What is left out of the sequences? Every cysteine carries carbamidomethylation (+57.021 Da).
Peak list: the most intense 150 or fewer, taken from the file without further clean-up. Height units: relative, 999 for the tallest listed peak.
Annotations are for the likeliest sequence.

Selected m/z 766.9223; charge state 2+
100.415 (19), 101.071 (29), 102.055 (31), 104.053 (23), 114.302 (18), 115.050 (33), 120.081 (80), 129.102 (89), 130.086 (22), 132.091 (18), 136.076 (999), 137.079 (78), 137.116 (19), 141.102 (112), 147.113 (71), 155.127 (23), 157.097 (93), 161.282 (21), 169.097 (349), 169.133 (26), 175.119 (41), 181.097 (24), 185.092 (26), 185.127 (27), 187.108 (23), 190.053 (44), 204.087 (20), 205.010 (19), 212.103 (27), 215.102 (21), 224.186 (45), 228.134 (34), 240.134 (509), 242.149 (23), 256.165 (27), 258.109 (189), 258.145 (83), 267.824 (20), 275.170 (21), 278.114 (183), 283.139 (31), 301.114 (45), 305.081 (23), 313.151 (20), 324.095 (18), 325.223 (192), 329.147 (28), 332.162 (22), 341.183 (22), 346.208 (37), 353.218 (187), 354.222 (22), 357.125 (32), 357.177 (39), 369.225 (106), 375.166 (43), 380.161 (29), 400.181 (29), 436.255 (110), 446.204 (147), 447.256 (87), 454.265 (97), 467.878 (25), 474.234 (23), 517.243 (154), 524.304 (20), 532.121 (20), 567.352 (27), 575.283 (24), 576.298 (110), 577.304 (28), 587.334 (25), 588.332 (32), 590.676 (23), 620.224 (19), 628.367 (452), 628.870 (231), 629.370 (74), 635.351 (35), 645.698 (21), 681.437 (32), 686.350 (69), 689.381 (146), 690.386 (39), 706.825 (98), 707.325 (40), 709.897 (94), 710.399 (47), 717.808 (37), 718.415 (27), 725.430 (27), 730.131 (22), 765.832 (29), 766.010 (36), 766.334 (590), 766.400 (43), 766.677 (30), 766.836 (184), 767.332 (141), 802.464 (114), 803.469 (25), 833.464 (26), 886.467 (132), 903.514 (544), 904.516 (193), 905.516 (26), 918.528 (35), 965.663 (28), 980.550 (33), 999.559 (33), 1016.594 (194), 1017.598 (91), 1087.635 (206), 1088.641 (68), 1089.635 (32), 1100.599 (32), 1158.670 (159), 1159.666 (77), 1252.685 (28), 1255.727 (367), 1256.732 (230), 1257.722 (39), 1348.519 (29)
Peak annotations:
147.113	y1 +K
275.170	y2 +Q
346.208	y3 +A
447.256	y4 +T
576.298	y5 +E
689.381	y6 +L
802.464	y7 +I
903.514	y8 +T
1016.594	y9 +I
1087.635	y10 +A
1158.670	y11 +A
1255.727	y12 +P
628.367	y12++
709.897	y13++ +Y
115.050	b1 +[Carbamyl]-A
278.114	b2 +Y
375.166	b3 +P
446.204	b4 +A
517.243	b5 +A
129.102	y1-H2O
130.086	y1-NH3
258.145	y2-NH3
141.102	internal PA-CO
169.097	internal PA
185.127	internal AI
240.134	internal PAA
256.165	internal AAI
332.162	internal YPA
353.218	internal PAAI
454.265	internal PAAIT
567.352	internal PAAITI
101.071	imm. Q
102.055	imm. E
136.076	imm. Y
137.079	imm. Y 13C
354.222	internal PAAI 13C
577.304	y5 13C
628.870	y12++ 13C
629.370	y12++ 13C2
690.386	y6 13C
710.399	y13++ 13C
803.469	y7 13C
904.516	y8 13C
905.516	y8 13C2
1017.598	y9 13C
1088.641	y10 13C
1089.635	y10 13C2
1159.666	y11 13C
1256.732	y12 13C
Peptide matches:
1. [Carbamyl]-AYPAAITILETAQK (prob. 99%)
PTMs: carbamylation on the N-terminus; Monoisotopic mass: 1531.8246 Da; Matched intensity: 66%; Source protein: E3 ubiquitin-protein ligase UBR5 (UBR5, O95071); Position in protein: 1125-1138; Measured neutral mass: 1531.830 Da; Residues whose order the peaks leave open: none

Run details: The sample originates from Homo sapiens. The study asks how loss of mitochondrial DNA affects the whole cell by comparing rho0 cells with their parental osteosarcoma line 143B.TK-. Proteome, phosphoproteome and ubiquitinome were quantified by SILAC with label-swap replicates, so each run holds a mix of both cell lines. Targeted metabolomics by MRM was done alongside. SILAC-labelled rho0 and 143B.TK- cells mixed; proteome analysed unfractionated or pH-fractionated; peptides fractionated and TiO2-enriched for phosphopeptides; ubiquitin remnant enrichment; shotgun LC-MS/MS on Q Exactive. Recorded for this sample: material: cells; strain: 143B.TK- and its rho0 derivative (mixed); method: SILAC labelling, Q Exactive; silac mix: rho0 cells versus parental 143B.TK- cells. The proteins were cleaved with trypsin. Fragment ions were generated by HCD.